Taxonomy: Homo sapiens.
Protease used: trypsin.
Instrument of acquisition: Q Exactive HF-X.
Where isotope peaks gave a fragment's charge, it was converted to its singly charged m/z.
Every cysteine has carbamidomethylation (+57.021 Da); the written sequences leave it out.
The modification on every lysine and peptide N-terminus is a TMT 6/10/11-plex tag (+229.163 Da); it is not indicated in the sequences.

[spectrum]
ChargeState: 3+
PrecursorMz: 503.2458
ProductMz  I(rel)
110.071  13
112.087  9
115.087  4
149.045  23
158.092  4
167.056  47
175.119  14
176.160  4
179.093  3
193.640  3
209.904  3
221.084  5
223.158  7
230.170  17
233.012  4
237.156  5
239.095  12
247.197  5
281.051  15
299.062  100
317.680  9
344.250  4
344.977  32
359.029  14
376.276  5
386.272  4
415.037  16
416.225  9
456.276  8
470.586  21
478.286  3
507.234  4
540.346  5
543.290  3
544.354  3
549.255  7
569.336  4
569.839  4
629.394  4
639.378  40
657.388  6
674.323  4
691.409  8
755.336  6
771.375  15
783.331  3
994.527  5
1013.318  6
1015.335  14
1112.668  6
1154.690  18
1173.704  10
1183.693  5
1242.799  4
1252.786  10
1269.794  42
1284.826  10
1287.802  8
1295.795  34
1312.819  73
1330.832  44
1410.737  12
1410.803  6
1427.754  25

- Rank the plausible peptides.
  {"RSPS[Phospho]PGNSPSGR": "95%"}

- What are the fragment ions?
  y1	175.119
y4	416.225
y7	674.323
y8	771.375
b1	386.272
b1^2+	193.640
b2^2+	237.156
y1-17	158.092
b2-17	456.276
b4-98	639.378
b8-98	994.527
p-98^3+	470.586
imm. R-17	112.087
cleaved tag	230.170

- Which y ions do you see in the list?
  y1, y4, y7 and y8.

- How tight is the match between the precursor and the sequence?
  Theoretical m/z 503.2454; mass error +0.8 ppm.

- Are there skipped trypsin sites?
  1 left uncut: after R1.

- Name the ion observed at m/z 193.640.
  mz=193.640; ion=b1^2+; description=the first residue (R), charge 2+